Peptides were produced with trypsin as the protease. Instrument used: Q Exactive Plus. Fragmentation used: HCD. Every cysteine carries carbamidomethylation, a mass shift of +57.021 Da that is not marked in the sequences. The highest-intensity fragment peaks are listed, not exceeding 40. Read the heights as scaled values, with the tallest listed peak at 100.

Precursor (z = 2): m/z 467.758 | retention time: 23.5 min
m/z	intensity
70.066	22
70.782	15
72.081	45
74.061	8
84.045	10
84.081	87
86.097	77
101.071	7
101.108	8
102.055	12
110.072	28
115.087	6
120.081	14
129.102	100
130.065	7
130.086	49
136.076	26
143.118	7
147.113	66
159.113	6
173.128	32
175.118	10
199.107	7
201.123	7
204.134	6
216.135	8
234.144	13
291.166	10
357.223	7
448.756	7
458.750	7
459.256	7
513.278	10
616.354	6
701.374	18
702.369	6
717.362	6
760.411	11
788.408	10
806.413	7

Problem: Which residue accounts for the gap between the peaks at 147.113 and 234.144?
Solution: Subtraction gives 87.031, which matches the residue mass of serine (S) (87.032).

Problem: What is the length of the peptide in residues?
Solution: A total of 8 residues.

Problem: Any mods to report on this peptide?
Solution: No, there is none to report.

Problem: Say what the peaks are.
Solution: 129.102 is y1-18, 84.081 is imm. K-17, 86.097 is imm. L/I, 147.113 is y1, 130.086 is y1-17, 173.128 is a2, 701.374 is b6, 234.144 is y2, 760.411 is a7, 788.408 is b7, 291.166 is y3, 216.135 is y2-18, 101.108 is imm. K, 74.061 is imm. T, 201.123 is b2, 357.223 is b3, 459.256 is precursor-18^2+i, 458.750 is precursor-18^2, 717.362 is y6-17

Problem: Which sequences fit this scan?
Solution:
- SLRTWGSK (confidence 0.99)